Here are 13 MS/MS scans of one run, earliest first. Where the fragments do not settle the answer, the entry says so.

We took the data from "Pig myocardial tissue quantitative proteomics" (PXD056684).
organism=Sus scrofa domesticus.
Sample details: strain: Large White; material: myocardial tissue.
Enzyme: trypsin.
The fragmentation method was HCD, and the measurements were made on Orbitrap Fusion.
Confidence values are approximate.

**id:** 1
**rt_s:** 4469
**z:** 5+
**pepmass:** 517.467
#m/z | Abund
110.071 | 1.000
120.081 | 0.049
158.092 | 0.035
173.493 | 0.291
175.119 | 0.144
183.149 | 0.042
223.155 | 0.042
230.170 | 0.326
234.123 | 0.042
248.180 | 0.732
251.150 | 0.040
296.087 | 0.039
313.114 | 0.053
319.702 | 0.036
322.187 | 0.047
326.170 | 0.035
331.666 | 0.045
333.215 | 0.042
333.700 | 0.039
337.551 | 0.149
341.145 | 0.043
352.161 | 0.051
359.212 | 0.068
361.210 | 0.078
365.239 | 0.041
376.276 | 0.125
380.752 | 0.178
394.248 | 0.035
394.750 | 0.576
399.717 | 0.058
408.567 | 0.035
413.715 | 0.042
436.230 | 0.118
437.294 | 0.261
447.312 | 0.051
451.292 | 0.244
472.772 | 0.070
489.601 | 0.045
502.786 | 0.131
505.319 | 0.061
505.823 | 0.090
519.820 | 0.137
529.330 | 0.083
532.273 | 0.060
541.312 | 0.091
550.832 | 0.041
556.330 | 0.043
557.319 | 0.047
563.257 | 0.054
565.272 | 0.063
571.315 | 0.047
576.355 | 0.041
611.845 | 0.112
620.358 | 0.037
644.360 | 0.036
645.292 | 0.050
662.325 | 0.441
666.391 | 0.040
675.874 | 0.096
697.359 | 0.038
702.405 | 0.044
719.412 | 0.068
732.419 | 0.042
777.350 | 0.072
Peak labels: nothing assigned
Best candidate: no peptide assigned

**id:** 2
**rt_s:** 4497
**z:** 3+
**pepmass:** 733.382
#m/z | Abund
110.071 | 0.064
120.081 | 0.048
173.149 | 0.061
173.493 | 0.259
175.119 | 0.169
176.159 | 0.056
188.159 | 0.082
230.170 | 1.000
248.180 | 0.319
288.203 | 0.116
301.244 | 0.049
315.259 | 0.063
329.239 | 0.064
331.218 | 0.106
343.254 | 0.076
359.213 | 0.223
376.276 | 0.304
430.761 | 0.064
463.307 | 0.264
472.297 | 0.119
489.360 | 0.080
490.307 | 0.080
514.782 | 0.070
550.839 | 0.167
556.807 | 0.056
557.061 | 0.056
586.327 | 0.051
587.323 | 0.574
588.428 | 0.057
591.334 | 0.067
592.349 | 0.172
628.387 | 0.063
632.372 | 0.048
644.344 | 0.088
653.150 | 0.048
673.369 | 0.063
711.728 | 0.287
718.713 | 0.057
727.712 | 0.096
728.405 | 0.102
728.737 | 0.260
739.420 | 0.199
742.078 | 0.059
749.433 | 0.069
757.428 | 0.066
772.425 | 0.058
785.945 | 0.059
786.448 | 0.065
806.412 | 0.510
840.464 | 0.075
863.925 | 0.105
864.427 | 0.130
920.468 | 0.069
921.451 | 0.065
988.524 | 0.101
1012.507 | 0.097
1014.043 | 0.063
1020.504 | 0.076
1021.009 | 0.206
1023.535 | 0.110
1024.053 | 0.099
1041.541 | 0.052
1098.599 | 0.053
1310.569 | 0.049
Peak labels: 376.276 -> y1 +K[TMT6plex] | 463.307 -> y2 +S | 592.349 -> y3 +E | 739.420 -> y4 +F | 840.464 -> y5 +T | 1041.541 -> y7 +SN | 806.412 -> y12++ | 863.925 -> y13++ +N[Deamidated] | 920.468 -> y14++ +I | 359.213 -> b1 +[TMT6plex]-E | 472.297 -> b2 +I | 587.323 -> b3 +N[Deamidated] | 644.344 -> b4 +G | 757.428 -> b5 +I | 514.782 -> b7++ +RD | 1023.535 -> y7-H2O | 331.218 -> a1 | 727.712 -> parent-NH3+++ | 120.081 -> imm(F) | 230.170 -> tag ion | 864.427 -> y13++ M+1
Best candidate: [TMT6plex]-EIN[Deamidated]GIRDESNTFESK[TMT6plex] 99%

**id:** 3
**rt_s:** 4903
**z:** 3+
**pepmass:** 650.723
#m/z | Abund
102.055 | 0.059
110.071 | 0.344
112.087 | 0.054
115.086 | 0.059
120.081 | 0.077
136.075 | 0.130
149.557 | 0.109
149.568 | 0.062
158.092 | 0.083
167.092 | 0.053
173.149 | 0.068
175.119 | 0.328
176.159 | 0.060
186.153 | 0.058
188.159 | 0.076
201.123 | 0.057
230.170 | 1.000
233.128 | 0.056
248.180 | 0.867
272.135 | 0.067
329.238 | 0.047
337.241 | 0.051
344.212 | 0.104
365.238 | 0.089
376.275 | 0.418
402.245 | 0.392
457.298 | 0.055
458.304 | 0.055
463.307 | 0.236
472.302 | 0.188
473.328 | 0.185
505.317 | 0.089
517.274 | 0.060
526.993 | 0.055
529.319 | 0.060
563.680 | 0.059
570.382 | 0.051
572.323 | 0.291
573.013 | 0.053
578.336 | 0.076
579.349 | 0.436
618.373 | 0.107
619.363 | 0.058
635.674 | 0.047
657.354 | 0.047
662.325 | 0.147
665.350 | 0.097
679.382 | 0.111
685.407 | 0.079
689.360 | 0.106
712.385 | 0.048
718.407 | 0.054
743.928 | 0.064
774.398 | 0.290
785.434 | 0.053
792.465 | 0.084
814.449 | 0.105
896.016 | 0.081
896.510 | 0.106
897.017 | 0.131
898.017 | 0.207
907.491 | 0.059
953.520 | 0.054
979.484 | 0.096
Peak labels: 376.275 -> y1 +K[TMT6plex] | 463.307 -> y2 +S | 578.336 -> y3 +D | 679.382 -> y4 +T | 792.465 -> y5 +I | 907.491 -> y6 +D | 344.212 -> b1 +[TMT6plex]-N | 472.302 -> b4++ +K[TMT6plex]LE | 579.349 -> b6++ +VD | 743.928 -> b9++ +ITD | 102.055 -> imm(E) | 230.170 -> tag ion
Best candidate: [TMT6plex]-NK[TMT6plex]LEVDITDSK[TMT6plex] with an M+1 precursor 99%

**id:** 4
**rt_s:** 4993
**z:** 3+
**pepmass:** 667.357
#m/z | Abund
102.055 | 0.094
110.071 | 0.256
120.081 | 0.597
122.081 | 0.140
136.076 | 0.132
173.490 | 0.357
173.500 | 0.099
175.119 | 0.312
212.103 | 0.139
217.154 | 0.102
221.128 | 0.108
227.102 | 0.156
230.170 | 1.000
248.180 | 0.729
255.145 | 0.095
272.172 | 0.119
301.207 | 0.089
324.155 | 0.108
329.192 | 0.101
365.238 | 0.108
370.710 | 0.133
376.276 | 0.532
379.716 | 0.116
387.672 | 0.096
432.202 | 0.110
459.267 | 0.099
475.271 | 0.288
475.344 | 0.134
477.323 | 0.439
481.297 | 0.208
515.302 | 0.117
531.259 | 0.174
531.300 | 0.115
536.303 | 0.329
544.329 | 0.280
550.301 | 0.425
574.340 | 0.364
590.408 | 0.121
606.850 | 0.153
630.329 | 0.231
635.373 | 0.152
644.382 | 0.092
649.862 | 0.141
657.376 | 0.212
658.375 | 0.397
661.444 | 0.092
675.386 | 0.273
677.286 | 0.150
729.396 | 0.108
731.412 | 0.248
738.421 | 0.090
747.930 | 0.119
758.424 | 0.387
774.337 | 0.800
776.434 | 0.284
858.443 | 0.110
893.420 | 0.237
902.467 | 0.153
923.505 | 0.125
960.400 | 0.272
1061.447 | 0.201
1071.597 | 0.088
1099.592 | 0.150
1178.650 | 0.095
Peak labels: nothing assigned
Best candidate: none found

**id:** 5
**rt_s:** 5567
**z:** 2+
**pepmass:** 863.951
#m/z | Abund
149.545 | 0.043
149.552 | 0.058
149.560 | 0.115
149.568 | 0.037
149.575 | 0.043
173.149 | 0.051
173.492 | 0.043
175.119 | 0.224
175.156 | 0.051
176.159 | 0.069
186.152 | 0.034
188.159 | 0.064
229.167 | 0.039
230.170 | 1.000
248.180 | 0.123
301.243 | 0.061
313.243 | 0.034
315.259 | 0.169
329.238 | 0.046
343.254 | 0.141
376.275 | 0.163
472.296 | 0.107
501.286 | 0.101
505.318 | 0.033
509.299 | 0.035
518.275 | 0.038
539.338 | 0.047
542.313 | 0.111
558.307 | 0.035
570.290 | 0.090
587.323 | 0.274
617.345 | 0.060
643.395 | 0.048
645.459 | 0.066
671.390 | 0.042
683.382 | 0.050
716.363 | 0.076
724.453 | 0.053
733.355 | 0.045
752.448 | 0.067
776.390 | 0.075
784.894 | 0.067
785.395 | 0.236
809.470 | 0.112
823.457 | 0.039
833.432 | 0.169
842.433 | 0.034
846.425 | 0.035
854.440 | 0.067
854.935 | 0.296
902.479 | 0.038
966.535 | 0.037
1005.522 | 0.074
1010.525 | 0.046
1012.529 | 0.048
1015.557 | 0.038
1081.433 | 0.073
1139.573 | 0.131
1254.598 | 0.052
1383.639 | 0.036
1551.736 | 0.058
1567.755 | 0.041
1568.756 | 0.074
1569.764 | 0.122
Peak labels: 376.275 -> y1 +K[TMT6plex] | 505.318 -> y2 +E | 329.238 -> b1 +[TMT6plex]-V | 501.286 -> b3 +GD | 558.307 -> b4 +G | 671.390 -> b5 +I | 752.448 -> b6-H2O | 301.243 -> a1 | 643.395 -> a5 | 230.170 -> tag ion
Best candidate: [TMT6plex]-VGDGIVC[Carbamidomethyl]YEEK[TMT6plex] 65%

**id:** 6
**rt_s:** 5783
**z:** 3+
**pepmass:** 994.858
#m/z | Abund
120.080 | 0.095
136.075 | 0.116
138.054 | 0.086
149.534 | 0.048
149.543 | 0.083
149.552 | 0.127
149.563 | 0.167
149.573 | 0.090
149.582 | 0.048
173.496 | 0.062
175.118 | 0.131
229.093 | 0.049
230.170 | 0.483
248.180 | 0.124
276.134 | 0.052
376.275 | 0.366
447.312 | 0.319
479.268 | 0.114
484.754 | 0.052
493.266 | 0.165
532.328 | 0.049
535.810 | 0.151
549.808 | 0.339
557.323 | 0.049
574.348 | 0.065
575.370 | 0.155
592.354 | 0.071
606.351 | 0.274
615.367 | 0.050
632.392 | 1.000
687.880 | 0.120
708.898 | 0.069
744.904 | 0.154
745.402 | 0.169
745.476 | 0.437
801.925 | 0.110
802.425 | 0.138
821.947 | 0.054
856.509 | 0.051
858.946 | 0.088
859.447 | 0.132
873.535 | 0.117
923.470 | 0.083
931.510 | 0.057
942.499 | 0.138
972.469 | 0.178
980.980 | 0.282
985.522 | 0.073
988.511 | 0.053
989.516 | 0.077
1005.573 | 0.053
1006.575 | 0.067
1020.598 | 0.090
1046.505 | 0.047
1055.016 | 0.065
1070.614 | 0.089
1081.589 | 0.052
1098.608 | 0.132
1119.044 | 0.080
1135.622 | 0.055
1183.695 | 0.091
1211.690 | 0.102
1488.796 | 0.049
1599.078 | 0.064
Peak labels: 376.275 -> y1 +K[TMT6plex] | 447.312 -> y2 +A | 575.370 -> y3 +Q | 632.392 -> y4 +G | 745.476 -> y5 +I | 873.535 -> y6 +Q | 1020.598 -> y7 +F | 1135.622 -> y8 +D | 574.348 -> b3 +[TMT6plex]-TSR | 985.522 -> b7 | 493.266 -> b7++ | 1098.608 -> b8 +I | 549.808 -> b8++ | 1211.690 -> b9 +I | 606.351 -> b9++ | 687.880 -> b10++ +Y | 1488.796 -> b11 +N | 744.904 -> b11++ | 801.925 -> b12++ +N | 858.946 -> b13++ +N | 923.470 -> b14++ +E | 980.980 -> b15++ +D | 615.367 -> y4-NH3 | 856.509 -> y6-NH3 | 989.516 -> y15-H2O++ | 557.323 -> b3-NH3 | 484.754 -> b7-NH3++ | 1081.589 -> b8-NH3 | 972.469 -> b15-NH3++ | 1070.614 -> a8 | 1183.695 -> a9 | 988.511 -> parent-NH3+++ | 229.093 -> NN internal | 276.134 -> FQ internal | 120.080 -> imm(F) | 136.075 -> imm(Y) | 230.170 -> tag ion | 745.402 -> b11++ M+1 | 802.425 -> b12++ M+1 | 859.447 -> b13++ M+1
Best candidate: [TMT6plex]-TSRPENAIIYNNNEDFQIGQAK[TMT6plex] with an M+2 precursor 99%

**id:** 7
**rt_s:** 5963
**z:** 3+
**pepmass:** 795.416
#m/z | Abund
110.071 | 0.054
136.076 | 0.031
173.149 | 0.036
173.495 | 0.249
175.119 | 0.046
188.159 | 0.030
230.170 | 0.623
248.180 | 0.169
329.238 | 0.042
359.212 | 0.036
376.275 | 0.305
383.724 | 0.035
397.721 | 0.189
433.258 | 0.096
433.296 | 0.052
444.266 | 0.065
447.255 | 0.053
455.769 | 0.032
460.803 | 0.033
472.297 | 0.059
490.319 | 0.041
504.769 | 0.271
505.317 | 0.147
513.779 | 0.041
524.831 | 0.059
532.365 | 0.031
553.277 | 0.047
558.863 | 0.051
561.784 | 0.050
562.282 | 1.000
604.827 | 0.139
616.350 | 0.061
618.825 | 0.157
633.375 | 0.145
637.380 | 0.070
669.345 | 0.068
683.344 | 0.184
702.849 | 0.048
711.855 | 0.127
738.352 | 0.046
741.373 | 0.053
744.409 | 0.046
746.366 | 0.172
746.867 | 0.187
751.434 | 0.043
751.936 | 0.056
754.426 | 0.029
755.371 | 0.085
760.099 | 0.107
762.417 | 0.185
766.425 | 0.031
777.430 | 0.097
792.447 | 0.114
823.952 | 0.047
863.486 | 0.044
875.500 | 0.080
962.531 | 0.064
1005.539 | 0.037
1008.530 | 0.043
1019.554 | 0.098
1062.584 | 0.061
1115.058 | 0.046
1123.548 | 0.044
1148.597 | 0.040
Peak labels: 376.275 -> y1 +K[TMT6plex] | 505.317 -> y2 +E | 633.375 -> y3 +Q | 762.417 -> y4 +E | 875.500 -> y5 +L | 962.531 -> y6 +S | 1019.554 -> y7 +G | 1148.597 -> y8 +E | 746.366 -> y11++ +DDL | 472.297 -> b2 +[TMT6plex]-LE | 397.721 -> b4++ +QH[Carbamidomethyl] | 447.255 -> b5++ +V | 1008.530 -> b6 +D | 504.769 -> b6++ | 1123.548 -> b7 +D | 562.282 -> b7++ | 618.825 -> b8++ +L | 683.344 -> b9++ +E | 711.855 -> b10++ +G | 755.371 -> b11++ +S | 616.350 -> y3-NH3 | 744.409 -> y4-H2O | 553.277 -> b7-H2O++ | 702.849 -> b10-H2O++ | 110.071 -> imm(H) | 230.170 -> tag ion | 746.867 -> y11++ M+1
Best candidate: [TMT6plex]-LEQH[Carbamidomethyl]VDDLEGSLEQEK[TMT6plex] 75%

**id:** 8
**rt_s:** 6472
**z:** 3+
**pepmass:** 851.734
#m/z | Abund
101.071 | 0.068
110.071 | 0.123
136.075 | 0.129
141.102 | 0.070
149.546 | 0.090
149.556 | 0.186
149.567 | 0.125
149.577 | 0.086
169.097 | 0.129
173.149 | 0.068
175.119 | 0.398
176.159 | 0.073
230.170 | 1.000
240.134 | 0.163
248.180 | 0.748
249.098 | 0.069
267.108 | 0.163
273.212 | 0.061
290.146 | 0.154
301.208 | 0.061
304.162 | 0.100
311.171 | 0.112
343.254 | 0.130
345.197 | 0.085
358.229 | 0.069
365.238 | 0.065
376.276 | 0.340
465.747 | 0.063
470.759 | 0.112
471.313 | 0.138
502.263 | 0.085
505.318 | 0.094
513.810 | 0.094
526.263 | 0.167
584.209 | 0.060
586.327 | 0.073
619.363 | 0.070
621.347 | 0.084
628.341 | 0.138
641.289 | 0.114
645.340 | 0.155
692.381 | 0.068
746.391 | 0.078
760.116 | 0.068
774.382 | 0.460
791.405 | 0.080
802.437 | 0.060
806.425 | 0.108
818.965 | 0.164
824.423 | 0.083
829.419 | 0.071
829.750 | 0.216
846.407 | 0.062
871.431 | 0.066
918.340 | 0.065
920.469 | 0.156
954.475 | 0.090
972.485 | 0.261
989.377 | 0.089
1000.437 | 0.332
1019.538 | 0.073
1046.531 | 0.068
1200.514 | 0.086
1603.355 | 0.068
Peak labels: 175.119 -> y1 +R | 526.263 -> y4 +STY | 641.289 -> y5 +N[Deamidated] | 1000.437 -> y8 +PFD | 1200.514 -> y10 +AE | 345.197 -> b1 +[TMT6plex]-D | 645.340 -> b4 +ATQ | 774.382 -> b5 +E | 871.431 -> b6 +P | 972.485 -> b7 +T | 954.475 -> b7-H2O | 746.391 -> a5 | 240.134 -> PAA internal | 311.171 -> PAAA internal | 101.071 -> imm(Q) | 136.075 -> imm(Y) | 230.170 -> tag ion
Best candidate: [TMT6plex]-DATQEPTPAAAAAEPFDN[Deamidated]STYR 90%

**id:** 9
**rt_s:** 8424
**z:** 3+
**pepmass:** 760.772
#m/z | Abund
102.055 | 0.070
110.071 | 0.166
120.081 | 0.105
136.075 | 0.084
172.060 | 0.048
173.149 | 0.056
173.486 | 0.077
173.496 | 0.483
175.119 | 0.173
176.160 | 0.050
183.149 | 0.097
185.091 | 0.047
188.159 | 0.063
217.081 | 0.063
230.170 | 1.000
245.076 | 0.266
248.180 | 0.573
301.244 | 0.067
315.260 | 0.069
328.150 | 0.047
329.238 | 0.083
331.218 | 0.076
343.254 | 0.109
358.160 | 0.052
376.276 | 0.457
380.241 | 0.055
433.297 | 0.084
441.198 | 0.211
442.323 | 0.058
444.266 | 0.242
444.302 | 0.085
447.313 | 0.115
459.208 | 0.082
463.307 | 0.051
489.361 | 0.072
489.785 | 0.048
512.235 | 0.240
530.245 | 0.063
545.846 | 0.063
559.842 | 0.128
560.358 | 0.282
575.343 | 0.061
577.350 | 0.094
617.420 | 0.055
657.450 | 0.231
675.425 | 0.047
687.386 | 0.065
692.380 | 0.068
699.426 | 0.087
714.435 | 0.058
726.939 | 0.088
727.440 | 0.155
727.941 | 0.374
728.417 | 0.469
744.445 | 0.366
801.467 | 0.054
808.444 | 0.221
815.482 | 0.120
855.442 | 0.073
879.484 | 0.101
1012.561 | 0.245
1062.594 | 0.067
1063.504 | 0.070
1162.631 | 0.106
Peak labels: 376.276 -> y1 +K[TMT6plex] | 463.307 -> y2 +S | 577.350 -> y4 +GG | 692.380 -> y5 +D | 855.442 -> y6 +Y | 1162.631 -> y9 +PPL | 331.218 -> b1 +[TMT6plex]-T | 444.302 -> b2 +I | 575.343 -> b3 +M | 559.842 -> b5++ +WK[TMT6plex] | 136.075 -> imm(Y) | 230.170 -> tag ion
Best candidate: [TMT6plex]-TIMWK[TMT6plex]PPLYDGGSK[TMT6plex] 90%

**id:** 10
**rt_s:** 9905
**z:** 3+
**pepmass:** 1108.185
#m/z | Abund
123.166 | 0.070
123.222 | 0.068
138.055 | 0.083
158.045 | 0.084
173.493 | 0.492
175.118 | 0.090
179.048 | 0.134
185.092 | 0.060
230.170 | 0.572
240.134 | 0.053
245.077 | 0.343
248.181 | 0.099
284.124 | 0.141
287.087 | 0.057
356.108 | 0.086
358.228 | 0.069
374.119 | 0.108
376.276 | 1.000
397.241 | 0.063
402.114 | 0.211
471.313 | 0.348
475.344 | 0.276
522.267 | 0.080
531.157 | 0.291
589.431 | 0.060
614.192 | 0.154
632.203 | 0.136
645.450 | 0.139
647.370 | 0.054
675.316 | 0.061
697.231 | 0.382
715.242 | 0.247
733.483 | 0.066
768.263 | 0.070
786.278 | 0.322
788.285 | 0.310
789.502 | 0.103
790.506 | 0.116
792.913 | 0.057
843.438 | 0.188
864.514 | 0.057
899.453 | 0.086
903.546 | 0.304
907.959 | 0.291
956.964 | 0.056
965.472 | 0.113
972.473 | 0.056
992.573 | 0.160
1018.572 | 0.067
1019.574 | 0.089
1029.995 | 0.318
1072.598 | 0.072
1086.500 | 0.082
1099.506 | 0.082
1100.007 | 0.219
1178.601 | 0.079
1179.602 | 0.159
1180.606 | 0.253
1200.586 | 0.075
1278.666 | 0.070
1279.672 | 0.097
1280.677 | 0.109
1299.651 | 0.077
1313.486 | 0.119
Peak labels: 179.048 -> y1 +C[Carbamidomethyl] | 471.313 -> b3 +[TMT6plex]-VAA | 864.514 -> b7 | 992.573 -> b8 +Q | 1072.598 -> b9-NH3 | 230.170 -> tag ion
Best candidate: [TMT6plex]-VAAPPQAQPEGAPAPAAPAEEEEDEYAGGLC[Carbamidomethyl] with an M+1 precursor 60%

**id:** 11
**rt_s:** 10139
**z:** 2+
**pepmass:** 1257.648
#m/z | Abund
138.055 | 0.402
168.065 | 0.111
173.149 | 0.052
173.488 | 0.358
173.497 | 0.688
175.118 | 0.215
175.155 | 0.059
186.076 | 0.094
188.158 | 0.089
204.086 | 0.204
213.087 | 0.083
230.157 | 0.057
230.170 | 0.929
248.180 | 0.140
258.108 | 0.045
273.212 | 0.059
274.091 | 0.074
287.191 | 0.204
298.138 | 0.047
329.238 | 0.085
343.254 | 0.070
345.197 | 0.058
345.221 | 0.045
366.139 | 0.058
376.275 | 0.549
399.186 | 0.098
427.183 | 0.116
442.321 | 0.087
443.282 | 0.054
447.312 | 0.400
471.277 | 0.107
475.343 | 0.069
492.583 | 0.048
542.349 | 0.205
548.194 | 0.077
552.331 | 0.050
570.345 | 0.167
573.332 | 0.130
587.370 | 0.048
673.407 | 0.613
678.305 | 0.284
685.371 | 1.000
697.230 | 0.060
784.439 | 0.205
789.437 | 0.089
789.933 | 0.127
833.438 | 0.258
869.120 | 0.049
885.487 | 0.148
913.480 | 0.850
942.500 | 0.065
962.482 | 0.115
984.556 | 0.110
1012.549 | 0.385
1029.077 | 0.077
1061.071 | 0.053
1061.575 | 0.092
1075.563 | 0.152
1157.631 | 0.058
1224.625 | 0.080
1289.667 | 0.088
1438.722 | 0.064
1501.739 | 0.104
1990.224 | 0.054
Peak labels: 376.275 -> y1 +K[TMT6plex] | 447.312 -> y2 +A | 673.407 -> y4 +PE | 833.438 -> y5 +C[Carbamidomethyl] | 962.482 -> y6 +E | 1075.563 -> y7 +L | 1289.667 -> y9 +VD | 1501.739 -> y11 +PD | 287.191 -> b1 +[TMT6plex]-G | 471.277 -> b3 +PS | 570.345 -> b4 +V | 685.371 -> b5 +D | 784.439 -> b6 +V | 913.480 -> b7 +E | 1012.549 -> b8 +V | 1224.625 -> b10 +PD | 1438.722 -> b12 +VD | 552.331 -> b4-H2O | 443.282 -> a3 | 542.349 -> a4 | 885.487 -> a7 | 984.556 -> a8 | 213.087 -> PD internal | 298.138 -> PEA internal | 399.186 -> PSVD internal | 427.183 -> PDVD internal | 230.170 -> tag ion
Best candidate: [TMT6plex]-GPSVDVEVPDVDLEC[Carbamidomethyl]PEAK[TMT6plex] with an M+1 precursor 99%

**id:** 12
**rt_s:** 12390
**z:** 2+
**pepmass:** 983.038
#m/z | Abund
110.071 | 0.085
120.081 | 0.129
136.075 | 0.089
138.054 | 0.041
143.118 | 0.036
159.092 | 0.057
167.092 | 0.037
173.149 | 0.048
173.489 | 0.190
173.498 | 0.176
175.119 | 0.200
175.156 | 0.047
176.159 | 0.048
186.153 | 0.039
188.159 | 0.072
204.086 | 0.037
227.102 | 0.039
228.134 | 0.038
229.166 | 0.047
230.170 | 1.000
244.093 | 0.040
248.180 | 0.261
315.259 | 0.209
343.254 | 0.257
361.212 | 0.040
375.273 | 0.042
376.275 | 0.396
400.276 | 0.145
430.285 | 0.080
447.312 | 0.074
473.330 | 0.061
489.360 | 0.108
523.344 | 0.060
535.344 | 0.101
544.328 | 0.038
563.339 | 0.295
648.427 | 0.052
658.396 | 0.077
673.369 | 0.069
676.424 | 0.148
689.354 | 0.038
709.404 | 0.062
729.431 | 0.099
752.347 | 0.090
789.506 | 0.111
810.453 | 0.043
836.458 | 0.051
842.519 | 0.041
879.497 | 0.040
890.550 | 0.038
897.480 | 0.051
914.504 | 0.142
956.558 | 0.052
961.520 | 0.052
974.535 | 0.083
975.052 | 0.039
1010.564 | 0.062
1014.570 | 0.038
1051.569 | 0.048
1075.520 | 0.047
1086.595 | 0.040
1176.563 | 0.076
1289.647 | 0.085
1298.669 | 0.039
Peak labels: 175.119 -> y1 +R | 1075.520 -> y10 | 1176.563 -> y11 +T | 1289.647 -> y12 +L | 343.254 -> b1 +[TMT6plex]-L | 400.276 -> b2 +G | 563.339 -> b3 +Y | 676.424 -> b4 +I | 789.506 -> b5 +L | 890.550 -> b6 +T | 897.480 -> y9-H2O | 315.259 -> a1 | 535.344 -> a3 | 648.427 -> a4 | 136.075 -> imm(Y) | 230.170 -> tag ion
Best candidate: [TMT6plex]-LGYILTC[Carbamidomethyl]PSN[Deamidated]LGTGLR 25%

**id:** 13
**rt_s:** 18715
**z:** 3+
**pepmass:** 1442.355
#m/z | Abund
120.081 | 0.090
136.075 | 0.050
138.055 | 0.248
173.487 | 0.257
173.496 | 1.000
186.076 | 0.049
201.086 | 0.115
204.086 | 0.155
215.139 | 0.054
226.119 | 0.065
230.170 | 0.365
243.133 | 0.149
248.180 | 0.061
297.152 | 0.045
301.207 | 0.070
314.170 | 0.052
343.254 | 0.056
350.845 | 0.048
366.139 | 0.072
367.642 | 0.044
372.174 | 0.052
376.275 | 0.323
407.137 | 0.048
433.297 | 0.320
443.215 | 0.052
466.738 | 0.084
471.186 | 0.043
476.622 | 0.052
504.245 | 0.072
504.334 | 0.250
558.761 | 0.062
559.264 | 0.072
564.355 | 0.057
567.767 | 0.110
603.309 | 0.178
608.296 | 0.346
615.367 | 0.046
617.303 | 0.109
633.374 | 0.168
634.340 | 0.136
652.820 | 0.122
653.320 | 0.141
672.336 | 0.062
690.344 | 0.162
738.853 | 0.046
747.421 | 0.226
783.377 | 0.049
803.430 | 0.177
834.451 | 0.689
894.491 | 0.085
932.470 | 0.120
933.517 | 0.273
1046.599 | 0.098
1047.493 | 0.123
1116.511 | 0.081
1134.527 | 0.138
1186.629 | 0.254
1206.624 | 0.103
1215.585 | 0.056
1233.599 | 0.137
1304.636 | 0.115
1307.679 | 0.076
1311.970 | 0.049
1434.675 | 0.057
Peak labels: 376.275 -> y1 +K[TMT6plex] | 433.297 -> y2 +G | 504.334 -> y3 +A | 633.374 -> y4 +E | 747.421 -> y5 +N | 834.451 -> y6 +S | 933.517 -> y7 +V | 1046.599 -> y8 +I | 1206.624 -> y9 +C[Carbamidomethyl] | 1307.679 -> y10 +T | 504.245 -> b2 +[TMT6plex]-C[Carbamidomethyl]N | 603.309 -> b3 +V | 690.344 -> b4 +S | 803.430 -> b5 +L | 932.470 -> b6 +E | 1047.493 -> b7 +D | 1134.527 -> b8 +S | 1233.599 -> b9 +V | 1304.636 -> b10 +A | 615.367 -> y4-H2O | 672.336 -> b4-H2O | 1116.511 -> b8-H2O | 1215.585 -> b9-H2O | 201.086 -> AE internal | 215.139 -> LE-CO internal | 243.133 -> LE internal | 314.170 -> AEL internal | 372.174 -> ELE internal | 443.215 -> AELE internal | 120.081 -> imm(F) | 136.075 -> imm(Y) | 230.170 -> tag ion
Best candidate: [TMT6plex]-C[Carbamidomethyl]NVSLEDSVAELELFDVDTSQSGEYTC[Carbamidomethyl]IVSNEAGK[TMT6plex] with an M+1 precursor 98%